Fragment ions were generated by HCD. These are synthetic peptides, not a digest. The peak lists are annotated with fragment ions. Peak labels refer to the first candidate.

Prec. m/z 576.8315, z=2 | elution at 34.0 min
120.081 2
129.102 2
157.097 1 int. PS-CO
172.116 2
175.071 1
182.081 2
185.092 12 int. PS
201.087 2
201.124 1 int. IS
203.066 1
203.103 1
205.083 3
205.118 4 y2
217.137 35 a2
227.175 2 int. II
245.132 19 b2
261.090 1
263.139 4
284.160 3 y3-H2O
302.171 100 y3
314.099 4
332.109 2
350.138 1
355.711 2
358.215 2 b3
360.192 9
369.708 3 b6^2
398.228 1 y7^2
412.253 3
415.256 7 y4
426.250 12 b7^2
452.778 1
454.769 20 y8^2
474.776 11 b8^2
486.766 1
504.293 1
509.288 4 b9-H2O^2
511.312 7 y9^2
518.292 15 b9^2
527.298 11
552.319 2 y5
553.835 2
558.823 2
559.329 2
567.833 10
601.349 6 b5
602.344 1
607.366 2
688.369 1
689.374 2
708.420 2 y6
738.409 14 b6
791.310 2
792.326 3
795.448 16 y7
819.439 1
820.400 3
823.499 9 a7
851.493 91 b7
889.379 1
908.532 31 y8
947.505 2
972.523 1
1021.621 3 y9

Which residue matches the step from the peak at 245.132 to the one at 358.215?
The distance between the peaks is 113.083, which fits the residue mass of leucine or isoleucine (L/I), 113.084.

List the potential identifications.
MIISRHLPSV
Confidence: very high
Alternatives: none

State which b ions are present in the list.
b2, b3, b5, b6, b7, b8 and b9.

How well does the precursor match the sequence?
Since the calculated m/z is 576.8315, the error works out to 0.0 ppm.

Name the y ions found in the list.
y2, y3, y4, y5, y6, y7, y8 and y9.

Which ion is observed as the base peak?
m/z 302.171: y3, the last 3 residues (PSV), charge 1+.